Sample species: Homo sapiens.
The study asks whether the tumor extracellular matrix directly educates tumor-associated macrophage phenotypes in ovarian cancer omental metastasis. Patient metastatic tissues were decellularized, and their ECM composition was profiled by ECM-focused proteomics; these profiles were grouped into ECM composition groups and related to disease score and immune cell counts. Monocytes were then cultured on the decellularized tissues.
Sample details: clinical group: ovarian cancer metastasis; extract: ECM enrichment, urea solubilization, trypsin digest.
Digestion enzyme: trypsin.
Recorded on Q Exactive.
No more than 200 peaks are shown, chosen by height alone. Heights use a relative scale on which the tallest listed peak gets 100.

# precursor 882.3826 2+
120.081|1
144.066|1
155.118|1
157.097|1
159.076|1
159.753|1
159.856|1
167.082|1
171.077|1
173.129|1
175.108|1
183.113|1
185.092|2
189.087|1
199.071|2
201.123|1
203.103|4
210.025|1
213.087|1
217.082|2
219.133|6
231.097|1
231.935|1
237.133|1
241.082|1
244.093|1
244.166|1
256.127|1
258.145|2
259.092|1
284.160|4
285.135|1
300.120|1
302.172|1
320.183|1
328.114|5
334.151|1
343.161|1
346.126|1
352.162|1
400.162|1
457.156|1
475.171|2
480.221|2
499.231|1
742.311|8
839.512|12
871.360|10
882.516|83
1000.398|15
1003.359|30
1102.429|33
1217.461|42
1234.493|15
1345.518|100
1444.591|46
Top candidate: DTEEEDFHVDQVTTV
Posterior probability: 0.99
Alternative assignments: -
Modifications: none; Elemental formula: C74H110N18O32; Calculated monoisotopic mass: 1762.7534 Da; From protein: Alpha-1-antitrypsin (SERPINA1, P01009)
Peak labels:
b(11): 1345.518
b(12): 1444.591
b(10): 1217.461
b(9): 1102.429
b(8): 1003.359
y(2): 219.133
b(3)-H2O: 328.114
internal-TT: 203.103
b(2)-H2O: 199.071
internal-HVDQ: 480.221
b(2): 217.082
b(4): 475.171
internal-TT-H2O: 185.092
a(2): 189.087
internal-TT-CO: 175.108
internal-EE: 259.092
internal-DFHV: 499.231
y(2)-H2O: 201.123
b(3): 346.126
y(3): 320.183
b(4)-H2O: 457.156
y(3)-H2O: 302.172
internal-EE-H2O: 241.082
internal-DFH: 400.162
internal-FH: 285.135
internal-DQ: 244.093
internal-HVD: 352.162
internal-TE: 231.097
internal-VDQ: 343.161
internal-HV: 237.133
internal-TE-H2O: 213.087
immonium F: 120.081